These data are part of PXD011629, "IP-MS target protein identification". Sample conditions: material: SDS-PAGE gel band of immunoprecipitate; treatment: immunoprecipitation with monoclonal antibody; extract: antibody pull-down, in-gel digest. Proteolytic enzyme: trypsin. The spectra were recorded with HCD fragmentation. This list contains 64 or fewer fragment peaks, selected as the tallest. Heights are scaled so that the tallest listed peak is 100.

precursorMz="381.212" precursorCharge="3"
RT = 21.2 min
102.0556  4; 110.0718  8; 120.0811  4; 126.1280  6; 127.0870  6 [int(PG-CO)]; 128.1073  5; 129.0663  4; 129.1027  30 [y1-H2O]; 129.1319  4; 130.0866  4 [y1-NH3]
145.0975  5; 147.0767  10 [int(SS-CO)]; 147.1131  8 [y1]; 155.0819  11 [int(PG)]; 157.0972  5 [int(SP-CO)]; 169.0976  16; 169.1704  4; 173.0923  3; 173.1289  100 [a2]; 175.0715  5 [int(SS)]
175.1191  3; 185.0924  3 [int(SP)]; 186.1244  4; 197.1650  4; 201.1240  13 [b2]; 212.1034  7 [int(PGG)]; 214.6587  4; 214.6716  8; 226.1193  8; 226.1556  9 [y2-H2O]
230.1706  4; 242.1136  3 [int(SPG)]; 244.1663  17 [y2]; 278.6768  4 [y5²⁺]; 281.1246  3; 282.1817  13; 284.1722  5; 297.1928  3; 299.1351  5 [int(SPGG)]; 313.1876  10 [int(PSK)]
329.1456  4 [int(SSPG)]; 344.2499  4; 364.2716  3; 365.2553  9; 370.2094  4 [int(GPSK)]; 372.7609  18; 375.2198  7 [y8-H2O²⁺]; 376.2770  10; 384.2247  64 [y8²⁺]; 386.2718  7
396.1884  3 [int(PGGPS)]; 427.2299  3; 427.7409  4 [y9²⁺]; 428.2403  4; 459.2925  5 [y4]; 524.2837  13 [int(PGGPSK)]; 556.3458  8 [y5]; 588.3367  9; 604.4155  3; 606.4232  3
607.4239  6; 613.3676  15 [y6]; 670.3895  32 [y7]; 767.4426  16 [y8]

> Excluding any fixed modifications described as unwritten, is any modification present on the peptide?
Negative.

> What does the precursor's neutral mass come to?
The m/z less the proton mass (1.00728), all multiplied by 3, is 1140.614 Da.

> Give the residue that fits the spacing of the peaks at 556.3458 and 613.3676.
The match is glycine (G): gap 57.0218, residue mass 57.0215.

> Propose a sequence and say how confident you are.
1) SLSSPGGPSKPK	99%

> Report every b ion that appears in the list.
b2.

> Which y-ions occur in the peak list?
y1, y2, y4, y5, y6, y7, y8 and y9.